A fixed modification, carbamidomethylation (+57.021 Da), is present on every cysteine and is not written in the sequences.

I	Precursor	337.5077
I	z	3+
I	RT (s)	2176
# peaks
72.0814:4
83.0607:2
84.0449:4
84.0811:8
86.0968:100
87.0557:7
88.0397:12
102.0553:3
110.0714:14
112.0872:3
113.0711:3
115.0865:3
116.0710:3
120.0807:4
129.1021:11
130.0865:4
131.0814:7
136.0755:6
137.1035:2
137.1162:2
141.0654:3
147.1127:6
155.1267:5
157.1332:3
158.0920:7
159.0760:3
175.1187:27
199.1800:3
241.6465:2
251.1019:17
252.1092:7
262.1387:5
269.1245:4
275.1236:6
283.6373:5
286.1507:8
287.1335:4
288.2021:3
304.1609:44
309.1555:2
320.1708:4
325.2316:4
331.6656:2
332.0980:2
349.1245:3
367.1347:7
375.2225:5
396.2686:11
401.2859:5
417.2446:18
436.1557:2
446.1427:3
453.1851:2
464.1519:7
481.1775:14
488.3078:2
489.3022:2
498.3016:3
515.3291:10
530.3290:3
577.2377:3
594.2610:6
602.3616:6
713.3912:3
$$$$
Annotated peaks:
175.1187,y1
304.1609,y2
417.2446,y3
530.3290,y4
367.1347,b3
481.1775,b4
594.2610,b5
158.0920,y1-17
286.1507,y2-18
287.1335,y2-17
349.1245,b3-18
464.1519,b4-17
577.2377,b5-17
88.0397,a1
453.1851,a4
252.1092,internal-NH
84.0449,imm(E-18)
86.0968,imm(L/I)
87.0557,imm(N)
102.0553,imm(E)
110.0714,imm(H)
112.0872,imm(R-17)
Best candidate: DNHNLIER (0.90)
Mods: none
Theoretical neutral mass: 1009.4941 Da
Mass error: +7.1 ppm
Explained intensity: 61%
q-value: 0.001
Order not fixed by the main ion series: D1-H3

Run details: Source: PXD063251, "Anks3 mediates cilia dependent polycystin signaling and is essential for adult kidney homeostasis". The specimen is from Mus musculus. The study asks how Anks3 mediates cilia-dependent polycystin signaling in the kidney. Anks3 was immunoprecipitated from primary kidney cell cultures of an inducible Pkd1 conditional mouse line, with (Pkd1 knockout) or without (wild type) in vitro doxycycline induction, three mice each. The Anks3 interactors and phosphorylation changes were compared by label-free proteomics. The sample: strain: Pkd1 flox/flox; Pax8rtTA; TetOCre; material: primary kidney cell culture; extract: anti-Anks3 immunoprecipitate, 75 kDa gel band. Cleavage enzyme: trypsin. Instrument for these spectra: Q Exactive Plus.